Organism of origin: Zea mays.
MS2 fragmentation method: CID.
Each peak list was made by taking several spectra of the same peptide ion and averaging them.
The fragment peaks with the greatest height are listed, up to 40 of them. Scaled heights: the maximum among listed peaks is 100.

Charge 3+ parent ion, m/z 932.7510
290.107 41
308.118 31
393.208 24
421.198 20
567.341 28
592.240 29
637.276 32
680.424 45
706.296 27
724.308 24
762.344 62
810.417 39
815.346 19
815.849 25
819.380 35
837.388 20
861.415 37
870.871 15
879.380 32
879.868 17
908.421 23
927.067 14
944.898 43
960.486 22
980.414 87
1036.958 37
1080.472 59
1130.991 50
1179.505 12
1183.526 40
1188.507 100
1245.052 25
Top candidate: GSYIDTSLAMQC[Carbamidomethyl]AHDGEVVGLAC[Carbamidomethyl]DAR
ID confidence: confident, 99%
PTMs: carbamidomethylation on C12 and carbamidomethylation on C23; Elemental formula: C114H182N34O42S3; Share of listed intensity explained: 86%
Matched peaks: 592.24 y5, 762.34 y7, 861.42 y8, 960.49 y9, 815.35 y15(2+), 879.38 y16(2+), 944.90 y17(2+), 980.41 y18(2+), 1036.96 y19(2+), 1080.47 y20(2+), 1130.99 y21(2+), 1188.51 y22(2+), 1245.05 y23(2+), 308.12 b3, 421.20 b4, 637.28 b6, 724.31 b7, 837.39 b8, 908.42 b9, 870.87 y16-NH3(2+), 1179.51 y22-H2O(2+), 290.11 b3-H2O, 706.30 b7-H2O, 819.38 b8-H2O, 393.21 a4, 927.07 p-NH3(3+), 815.85 y15(2+) M+1, 879.87 y16(2+) M+1